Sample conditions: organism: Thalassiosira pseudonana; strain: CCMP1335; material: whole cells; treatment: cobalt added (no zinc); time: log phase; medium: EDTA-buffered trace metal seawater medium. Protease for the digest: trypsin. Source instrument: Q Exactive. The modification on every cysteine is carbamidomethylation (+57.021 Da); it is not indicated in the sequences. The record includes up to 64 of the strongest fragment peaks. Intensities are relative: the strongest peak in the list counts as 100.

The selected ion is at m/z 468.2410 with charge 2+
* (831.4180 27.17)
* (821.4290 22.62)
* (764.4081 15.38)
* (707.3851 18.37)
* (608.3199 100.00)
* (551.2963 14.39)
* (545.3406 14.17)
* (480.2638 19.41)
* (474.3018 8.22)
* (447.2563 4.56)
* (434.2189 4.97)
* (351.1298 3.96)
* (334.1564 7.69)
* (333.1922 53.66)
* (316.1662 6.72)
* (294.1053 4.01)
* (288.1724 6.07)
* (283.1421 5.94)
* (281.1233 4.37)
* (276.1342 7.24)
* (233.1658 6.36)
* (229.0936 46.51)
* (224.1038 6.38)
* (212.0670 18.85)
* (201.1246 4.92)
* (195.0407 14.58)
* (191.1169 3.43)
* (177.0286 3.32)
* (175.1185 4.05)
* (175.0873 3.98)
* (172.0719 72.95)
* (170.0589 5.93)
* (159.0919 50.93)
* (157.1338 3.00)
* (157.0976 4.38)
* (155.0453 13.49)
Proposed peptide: NGGVGAFWK [confident]
Formula: C44H62N12O11
Monoisotopic mass: 934.4661 Da
Precursor error: +1.4 ppm
Matched intensity: 77%
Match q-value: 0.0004
Source protein: Mitochondrial carrier protein (THAPSDRAFT_21069, B8BSF4)
Position in protein: 54-62
Observed mass: 934.467 Da
Annotated peaks:
- y5, 608.32
- b2, 172.07
- y2, 333.19
- imm W, 159.09
- b3, 229.09
- y8, 821.43
- y3, 480.26
- b3-17, 212.07
- y6, 707.39
- y7, 764.41
- y4, 551.30
- b2-17, 155.05
- internal-FW, 334.16
- internal-GAF, 276.13
- y2-17, 316.17
- internal-GV, 157.10